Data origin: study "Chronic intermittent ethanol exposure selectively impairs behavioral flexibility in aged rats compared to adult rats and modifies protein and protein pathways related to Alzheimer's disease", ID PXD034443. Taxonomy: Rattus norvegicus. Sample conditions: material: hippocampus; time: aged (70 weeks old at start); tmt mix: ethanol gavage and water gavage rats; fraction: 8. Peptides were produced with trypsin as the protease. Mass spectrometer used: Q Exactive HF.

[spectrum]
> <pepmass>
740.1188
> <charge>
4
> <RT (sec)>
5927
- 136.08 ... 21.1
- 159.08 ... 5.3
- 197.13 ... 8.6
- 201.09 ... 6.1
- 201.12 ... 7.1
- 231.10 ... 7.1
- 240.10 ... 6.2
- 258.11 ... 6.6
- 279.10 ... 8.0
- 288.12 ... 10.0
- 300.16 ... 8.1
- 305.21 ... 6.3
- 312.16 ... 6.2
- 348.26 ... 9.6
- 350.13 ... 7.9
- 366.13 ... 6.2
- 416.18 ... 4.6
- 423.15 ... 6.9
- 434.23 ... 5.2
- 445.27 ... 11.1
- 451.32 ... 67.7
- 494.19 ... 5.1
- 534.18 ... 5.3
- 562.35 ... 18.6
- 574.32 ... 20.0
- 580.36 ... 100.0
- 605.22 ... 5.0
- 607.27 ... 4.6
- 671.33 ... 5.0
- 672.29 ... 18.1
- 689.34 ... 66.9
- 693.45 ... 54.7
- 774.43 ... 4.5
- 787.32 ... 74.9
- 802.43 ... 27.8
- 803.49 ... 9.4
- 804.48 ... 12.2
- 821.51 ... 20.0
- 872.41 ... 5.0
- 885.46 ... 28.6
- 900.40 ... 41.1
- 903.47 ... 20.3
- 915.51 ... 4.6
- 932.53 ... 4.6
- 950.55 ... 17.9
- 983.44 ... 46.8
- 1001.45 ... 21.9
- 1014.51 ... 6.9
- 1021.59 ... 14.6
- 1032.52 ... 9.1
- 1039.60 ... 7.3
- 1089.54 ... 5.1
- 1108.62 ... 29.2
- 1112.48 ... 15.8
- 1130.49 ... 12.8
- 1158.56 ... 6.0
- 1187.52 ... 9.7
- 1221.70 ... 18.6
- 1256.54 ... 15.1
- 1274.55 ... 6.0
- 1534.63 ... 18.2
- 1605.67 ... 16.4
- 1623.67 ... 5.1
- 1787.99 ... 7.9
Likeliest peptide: [TMTpro]-S[Phospho]AEDLTEGSYDAILSAEQLEK[TMTpro] [highly likely]
Modifications: a TMTpro tag on the N-terminus, phosphorylation on S1 and a TMTpro tag on K21 | Elemental formula: C112[13C]14H204N25[15N]4O49P | Intensity explained: 89% | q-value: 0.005 | Taxon: Rattus norvegicus | Residues whose order the peaks leave open: S1-E3, Y10-A12
Matched peaks:
451.32 → y1+
580.36 → y2+
693.45 → y3+
821.51 → y4+
950.55 → y5+
1021.59 → y6+
1108.62 → y7+
1221.70 → y8+
672.29 → b3+
787.32 → b4+
900.40 → b5+
1001.45 → b6+
1130.49 → b7+
1187.52 → b8+
1274.55 → b9+
1623.67 → b12+
562.35 → y2-H2O+
803.49 → y4-H2O+
804.48 → y4-NH3+
932.53 → y5-H2O+
445.27 → b2-H3PO4+
574.32 → b3-H3PO4+
689.34 → b4-H3PO4+
802.43 → b5-H3PO4+
903.47 → b6-H3PO4+
983.44 → b6-H2O+
1032.52 → b7-H3PO4+
1112.48 → b7-H2O+
1089.54 → b8-H3PO4+
1256.54 → b9-H2O+
1534.63 → b11-H2O+
1605.67 → b12-H2O+
872.41 → a5+
159.08 → internal-SA
201.09 → internal-AE
201.12 → internal-LS
231.10 → internal-TE
240.10 → internal-EQ-H2O
258.11 → internal-EQ
279.10 → internal-YD
288.12 → internal-TEG
300.16 → internal-DAI
350.13 → internal-YDA
366.13 → internal-SYD
416.18 → internal-SAEQ
423.15 → internal-GSYD
136.08 → imm(Y)
305.21 → intact tag